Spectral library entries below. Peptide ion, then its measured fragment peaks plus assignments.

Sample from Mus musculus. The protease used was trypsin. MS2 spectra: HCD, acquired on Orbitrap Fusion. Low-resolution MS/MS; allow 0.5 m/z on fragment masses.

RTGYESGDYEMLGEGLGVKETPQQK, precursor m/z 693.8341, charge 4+
129.18	10	a1 or y1-H2O
130.15	4	?
136.15	36	imm(Y)
147.08	6	y1
175.18	8	?
187.16	4	?
217.18	8	?
244.19	7	?
258.21	5	?
260.12	6	?
275.19	5	y2
293.18	8	?
332.21	3	?
354.15	2	?
357.21	4	?
424.39	3	?
433.53	3	?
442.41	3	?
478.33	8	b4
479.35	3	?
495.47	3	?
500.39	12	y4
501.44	7	?
508.15	6	?
579.64	8	b10 2+
584.73	13	?
593.03	15	y11 2+
607.42	13	b5
657.71	10	y12 2+
686.16	100	y13 2+
687.13	24	?
730.42	5	?
742.66	57	y14 2+
743.61	15	?
748.55	10	?
751.49	7	b7
799.26	5	?
808.21	49	y15 2+
809.18	19	?
821.41	18	?
866.44	48	b8
867.40	21	b8 13C
872.70	23	y16 2+
923.51	5	?
924.47	4	?
925.44	4	?
932.89	4	?
933.63	4	?
954.25	6	y17 2+
1014.58	11	y9
1015.58	5	y9 13C
1029.47	15	b9
1030.49	8	b9 13C
1031.56	4	?
1054.49	4	?
1130.60	3	?
1158.55	30	b10
1159.53	17	b10 13C
1160.52	6	?
1183.52	5	?
1184.61	6	y11
1289.55	12	b11
1290.57	8	b11 13C
1291.56	3	?
Certainty: 99%

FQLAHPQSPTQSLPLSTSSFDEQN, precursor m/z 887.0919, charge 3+
120.20	18	?
133.11	67	y1
183.15	25	?
243.10	43	y2-H2O
244.13	46	?
245.09	29	?
261.13	42	y2
276.09	59	b2
298.16	26	?
355.13	22	?
363.23	17	?
373.16	28	y3-NH3
381.22	17	?
389.18	18	b3
414.25	15	?
486.29	18	?
538.31	17	?
555.23	17	?
563.03	18	?
569.39	16	?
589.18	19	?
597.35	59	b5
618.46	34	b11 2+
652.74	89	?
653.47	75	?
661.81	35	b12 2+
662.45	40	?
695.55	37	?
701.17	21	?
704.50	25	?
709.56	48	b13-H2O 2+
710.48	21	?
718.53	39	b13 2+
758.17	21	?
822.48	30	b7
823.61	29	?
835.39	50	?
836.38	32	?
909.49	45	b8
910.43	38	?
916.18	17	?
960.50	19	?
964.43	35	?
981.52	18	?
1029.48	21	?
1047.55	15	?
1074.50	17	?
1075.47	18	?
1092.52	40	?
1093.52	28	?
1107.55	27	b10
1108.58	16	b10 13C
1207.56	34	y11-NH3 or a11
1208.57	23	?
1224.54	100	y11
1225.51	63	y11 13C
1226.44	26	?
1235.65	18	b11
1304.62	23	b12-H2O
1305.62	22	b12-H2O 13C
1322.66	21	b12
1417.70	17	b13-H2O
1435.71	43	b13
1436.71	34	b13 13C
Certainty: 99%

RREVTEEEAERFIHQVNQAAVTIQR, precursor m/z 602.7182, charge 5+
129.11	14	a1
157.14	38	y1-H2O or b2 2+
175.14	15	y1
185.14	45	?
187.10	13	?
199.16	9	?
201.11	9	?
227.21	8	?
244.14	8	?
246.13	12	?
286.15	9	y2-NH3
298.19	11	?
303.16	8	y2
317.16	5	?
342.25	7	?
357.15	8	?
396.76	8	?
397.42	5	?
404.24	18	?
416.30	16	y3
450.94	26	b7 2+
471.81	18	?
478.84	50	?
496.40	17	?
517.38	62	y4
532.10	87	?
536.30	44	?
564.15	100	?
581.88	41	?
595.21	78	b14 3+
616.40	44	y5
637.91	85	?
670.70	29	?
687.40	52	y6
709.01	72	b17 3+
751.70	44	b18 3+
758.50	30	y7
775.44	30	b19 3+
792.45	24	?
793.47	25	?
802.44	8	?
823.55	8	b13 2+
843.49	14	?
886.56	8	y8
891.73	10	?
892.61	8	?
900.58	6	b7
904.45	5	?
907.43	48	?
908.42	32	?
956.54	10	?
957.49	6	?
1000.57	12	y9
1001.54	6	?
1012.58	4	b8-NH3
1020.58	24	?
1021.53	21	?
1022.62	5	?
1100.54	2	b9
1104.78	1	?
1105.54	2	?
1110.60	2	?
1135.07	2	?
1148.64	2	?
Certainty: 99%